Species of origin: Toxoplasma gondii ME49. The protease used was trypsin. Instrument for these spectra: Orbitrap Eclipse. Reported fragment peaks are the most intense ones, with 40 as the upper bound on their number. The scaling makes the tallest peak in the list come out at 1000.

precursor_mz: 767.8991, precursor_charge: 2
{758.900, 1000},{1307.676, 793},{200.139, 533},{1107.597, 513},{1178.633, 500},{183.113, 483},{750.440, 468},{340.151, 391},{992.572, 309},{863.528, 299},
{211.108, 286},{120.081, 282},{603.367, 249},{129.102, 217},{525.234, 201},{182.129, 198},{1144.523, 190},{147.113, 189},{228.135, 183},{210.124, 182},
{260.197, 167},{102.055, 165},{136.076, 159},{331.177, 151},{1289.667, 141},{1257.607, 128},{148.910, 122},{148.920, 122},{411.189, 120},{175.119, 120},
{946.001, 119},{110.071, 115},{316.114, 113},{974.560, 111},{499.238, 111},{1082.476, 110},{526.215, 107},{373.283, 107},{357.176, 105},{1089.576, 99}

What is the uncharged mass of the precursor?
1533.784 Da, obtained as 2 × (m/z − 1.00728).

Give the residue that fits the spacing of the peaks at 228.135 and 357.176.
The distance between the peaks is 129.041, which fits the residue mass of glutamate (E), 129.043.

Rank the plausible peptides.
#1 QVEADELFTELLK	90%

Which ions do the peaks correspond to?
102.055 -> imm. E, 120.081 -> imm. F, 129.102 -> y1-H2O, 147.113 -> y1, 200.139 -> a2, 210.124 -> b2-H2O, 211.108 -> b2-NH3, 228.135 -> b2, 260.197 -> y2, 316.114 -> internal EAD, 340.151 -> b3-NH3, 357.176 -> b3, 373.283 -> y3, 411.189 -> b4-NH3, 525.234 -> b5-H2O, 526.215 -> b5-NH3, 603.367 -> y5, 750.440 -> y6, 758.900 -> prec-H2O(2+), 863.528 -> y7, 974.560 -> y8-H2O, 992.572 -> y8, 1089.576 -> y9-H2O, 1107.597 -> y9, 1144.523 -> b10-H2O, 1178.633 -> y10, 1257.607 -> b11-H2O, 1289.667 -> y11-H2O, 1307.676 -> y11

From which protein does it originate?
RNA helicase (TGME49_221660, S8GJH3), residues 1272 to 1284.